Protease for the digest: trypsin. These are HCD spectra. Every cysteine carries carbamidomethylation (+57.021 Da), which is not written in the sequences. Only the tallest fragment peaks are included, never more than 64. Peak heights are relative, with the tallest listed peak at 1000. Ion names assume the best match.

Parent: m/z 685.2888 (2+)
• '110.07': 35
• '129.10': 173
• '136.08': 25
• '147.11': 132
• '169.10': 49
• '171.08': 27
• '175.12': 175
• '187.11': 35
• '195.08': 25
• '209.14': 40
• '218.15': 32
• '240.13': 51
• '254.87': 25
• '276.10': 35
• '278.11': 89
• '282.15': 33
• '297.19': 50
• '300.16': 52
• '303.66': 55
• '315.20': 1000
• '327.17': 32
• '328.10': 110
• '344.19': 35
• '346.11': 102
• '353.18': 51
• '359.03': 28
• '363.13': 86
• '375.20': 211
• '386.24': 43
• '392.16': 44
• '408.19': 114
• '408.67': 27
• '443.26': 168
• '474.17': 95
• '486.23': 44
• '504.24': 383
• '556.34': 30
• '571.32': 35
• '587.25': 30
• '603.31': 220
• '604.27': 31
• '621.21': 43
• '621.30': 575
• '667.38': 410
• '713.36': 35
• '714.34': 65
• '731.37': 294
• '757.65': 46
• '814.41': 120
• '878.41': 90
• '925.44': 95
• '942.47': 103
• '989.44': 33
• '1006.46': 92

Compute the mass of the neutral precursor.
It is 1368.563 Da, since (m/z − 1.00728) × 2 gives that value.

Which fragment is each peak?
* 175.12 = y1
* 375.20 = y3
* 504.24 = y4
* 603.31 = y5
* 731.37 = y6
* 878.41 = y7
* 1006.46 = y8
* 486.23 = y4-H2O
* 713.36 = y6-H2O
* 714.34 = y6-NH3
* 814.41 = y7-CH4SO
* 942.47 = y8-CH4SO
* 989.44 = y8-NH3
* 346.11 = b3-H2O
* 474.17 = b4-H2O
* 621.21 = b5-H2O
* 282.15 = VEA-H2O internal
* 300.16 = VEA internal
* 363.13 = SM(ox)Q internal

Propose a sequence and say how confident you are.
ESM(ox)QM(ox)QVEAER
P(correct): 0.99

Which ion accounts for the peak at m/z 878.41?
It is y7 at m/z 878.41: the last 7 residues (MQVEAER), charge 1+.

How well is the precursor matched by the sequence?
A theoretical m/z of 685.2898 puts the error at -1.4 ppm.

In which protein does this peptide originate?
Stomatin-like protein 2, mitochondrial (STOML2, Q9UJZ1, Homo sapiens), residues 188 to 198; it is shared, with other genes numbering 1.